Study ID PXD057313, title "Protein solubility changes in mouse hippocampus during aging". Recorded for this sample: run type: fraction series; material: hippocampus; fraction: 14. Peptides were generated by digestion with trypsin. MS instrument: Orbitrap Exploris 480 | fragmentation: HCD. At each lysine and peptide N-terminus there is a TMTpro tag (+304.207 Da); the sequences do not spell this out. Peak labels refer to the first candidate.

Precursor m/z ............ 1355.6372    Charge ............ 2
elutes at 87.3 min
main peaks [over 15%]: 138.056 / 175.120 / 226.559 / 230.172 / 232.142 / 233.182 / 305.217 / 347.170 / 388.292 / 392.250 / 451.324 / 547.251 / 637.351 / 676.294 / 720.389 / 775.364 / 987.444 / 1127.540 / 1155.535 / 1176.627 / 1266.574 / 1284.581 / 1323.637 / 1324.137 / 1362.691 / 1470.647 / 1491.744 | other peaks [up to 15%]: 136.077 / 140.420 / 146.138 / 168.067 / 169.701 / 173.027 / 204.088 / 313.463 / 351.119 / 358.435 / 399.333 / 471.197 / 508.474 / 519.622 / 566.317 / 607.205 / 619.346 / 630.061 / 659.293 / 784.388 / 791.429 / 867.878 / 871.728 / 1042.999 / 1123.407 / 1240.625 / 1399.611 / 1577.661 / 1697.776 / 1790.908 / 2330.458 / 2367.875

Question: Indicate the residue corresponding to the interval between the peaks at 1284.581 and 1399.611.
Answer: The gap is 115.030, which matches aspartate (D), residue mass 115.027.

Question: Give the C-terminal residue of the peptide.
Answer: Arginine, i.e. R.

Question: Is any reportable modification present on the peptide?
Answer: Reportable modification: yes; oxidation on M5.

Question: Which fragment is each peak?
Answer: y1 175.120, y2 232.142, intact tag 305.217, y3 347.170, b1 392.250, y5 547.251, b3 566.317, b4-H2O 619.346, b4 637.351, y6 676.294, b5-CH4SO 720.389, y7 775.364, b5 784.388, b6-CH4SO 791.429, y9 987.444, b9 1127.540, y11 1155.535, b10-CH4SO 1176.627, b10 1240.625, y12-H2O 1266.574, y12 1284.581, p-CH4SO²⁺ 1323.637, p-CH4SO²⁺ 13C 1324.137, b12-CH4SO 1362.691, y13 1399.611, y14 1470.647, b13-CH4SO 1491.744, y16 1697.776

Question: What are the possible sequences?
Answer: SSSAM[Oxidation]ASANLADEPAPDVEAEDGR (0.99)

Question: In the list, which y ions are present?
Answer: y1, y2, y3, y5, y6, y7, y9, y11, y12, y13, y14 and y16.